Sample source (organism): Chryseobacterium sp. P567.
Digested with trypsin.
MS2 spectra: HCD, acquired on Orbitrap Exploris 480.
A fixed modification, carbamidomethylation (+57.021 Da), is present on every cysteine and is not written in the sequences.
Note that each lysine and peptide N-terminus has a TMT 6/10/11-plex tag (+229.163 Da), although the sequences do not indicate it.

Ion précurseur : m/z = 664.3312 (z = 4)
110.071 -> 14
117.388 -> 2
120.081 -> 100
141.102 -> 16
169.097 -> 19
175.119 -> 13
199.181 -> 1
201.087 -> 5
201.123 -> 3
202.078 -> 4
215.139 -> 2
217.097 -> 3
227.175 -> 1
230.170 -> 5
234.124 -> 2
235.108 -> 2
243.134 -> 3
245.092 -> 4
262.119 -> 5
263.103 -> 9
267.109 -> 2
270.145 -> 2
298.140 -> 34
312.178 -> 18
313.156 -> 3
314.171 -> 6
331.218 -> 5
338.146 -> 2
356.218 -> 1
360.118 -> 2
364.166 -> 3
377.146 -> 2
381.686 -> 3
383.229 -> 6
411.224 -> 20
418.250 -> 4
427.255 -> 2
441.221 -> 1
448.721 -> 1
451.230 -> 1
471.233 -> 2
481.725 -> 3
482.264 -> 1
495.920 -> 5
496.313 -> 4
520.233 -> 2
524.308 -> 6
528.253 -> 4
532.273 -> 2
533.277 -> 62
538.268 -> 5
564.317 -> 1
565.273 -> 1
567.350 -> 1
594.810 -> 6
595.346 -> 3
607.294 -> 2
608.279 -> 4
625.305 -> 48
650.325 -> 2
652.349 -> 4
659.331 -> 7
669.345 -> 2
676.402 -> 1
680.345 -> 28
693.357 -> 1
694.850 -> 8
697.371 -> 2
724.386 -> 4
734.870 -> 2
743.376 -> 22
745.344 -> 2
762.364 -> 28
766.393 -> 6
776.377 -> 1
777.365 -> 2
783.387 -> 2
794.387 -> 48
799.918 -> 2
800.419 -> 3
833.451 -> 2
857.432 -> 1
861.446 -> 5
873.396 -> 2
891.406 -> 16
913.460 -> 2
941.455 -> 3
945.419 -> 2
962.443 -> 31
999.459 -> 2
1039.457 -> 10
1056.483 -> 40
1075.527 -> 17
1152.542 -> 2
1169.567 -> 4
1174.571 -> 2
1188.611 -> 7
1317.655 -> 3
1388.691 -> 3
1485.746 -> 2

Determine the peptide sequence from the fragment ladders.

The uncharged mass of the precursor at m/z 664.3312 (4+) is 2653.296 Da.

Series: y; read from: C-terminus; start: water plus a proton (19.018):
y1 175.119: +156.101 = R
y2 312.178: +137.059 = H
y3 441.221: +129.043 = E
y4 528.253: +87.032 = S
y5 625.305: +97.052 = P
y6 762.364: +137.059 = H
y7 891.406: +129.042 = E
y8 962.443: +71.037 = A
y9 1075.527: +113.084 = L/I
y10 1188.611: +113.084 = L/I
y11 1317.655: +129.044 = E
y12 1388.691: +71.036 = A
y13 1485.746: +97.055 = P
Last y ion to whole peptide (MH+): 1168.56 = a gap, not read here

Series: b; read from: N-terminus; start: a proton (1.007):
b1 331.218: +330.211 = T with the terminal +229.16
b2 418.250: +87.032 = S
b3 533.277: +115.027 = D
b4 680.345: +147.068 = F
b5 794.387: +114.042 = N
b6 941.455: +147.068 = F
b7 1056.483: +115.028 = D
b8 1169.567: +113.084 = L/I

The peptide comes out as TSDFNFDLPAELLAEHPSEHR, calculated mass 2653.298 Da. Caveat: nothing in these steps tells L from I.

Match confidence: confident
Fragment assignments: 175.119 is y1 | 312.178 is y2 | 441.221 is y3 | 528.253 is y4 | 625.305 is y5 | 313.156 is y5^2 | 762.364 is y6 | 381.686 is y6^2 | 891.406 is y7 | 962.443 is y8 | 481.725 is y8^2 | 1075.527 is y9 | 538.268 is y9^2 | 1188.611 is y10 | 594.810 is y10^2 | 1317.655 is y11 | 659.331 is y11^2 | 1388.691 is y12 | 694.850 is y12^2 | 1485.746 is y13 | 743.376 is y13^2 | 495.920 is y13^3 | 799.918 is y14^2 | 857.432 is y15^2 | 331.218 is b1 | 418.250 is b2 | 533.277 is b3 | 680.345 is b4 | 794.387 is b5 | 941.455 is b6 | 1056.483 is b7 | 1169.567 is b8 | 607.294 is y5-H2O | 608.279 is y5-NH3 | 745.344 is y6-NH3 | 873.396 is y7-H2O | 945.419 is y8-NH3 | 650.325 is y11-H2O^2 | 776.377 is b5-H2O | 777.365 is b5-NH3 | 1039.457 is b7-NH3 | 1152.542 is b8-NH3 | 652.349 is a4 | 766.393 is a5 | 913.460 is a6 | 141.102 is int PA-CO | 169.097 is int PA | 199.181 is int LL-CO | 201.087 is int AE | 215.139 is int EL-CO | 227.175 is int LL | 234.124 is int FN-CO | 235.108 is int DF-CO | 243.134 is int EL | 262.119 is int FN | 263.103 is int DF | 267.109 is int EH | 298.140 is int PAE | 314.171 is int AEL | 338.146 is int AEH | 356.218 is int ELL | 377.146 is int DFN | 411.224 is int LPAE | 427.255 is int AELL | 451.230 is int LAEH | 524.308 is int PAELL | 595.346 is int PAELLA | 110.071 is imm. H | 120.081 is imm. F | 230.170 is tag ion | 800.419 is y14^2 13C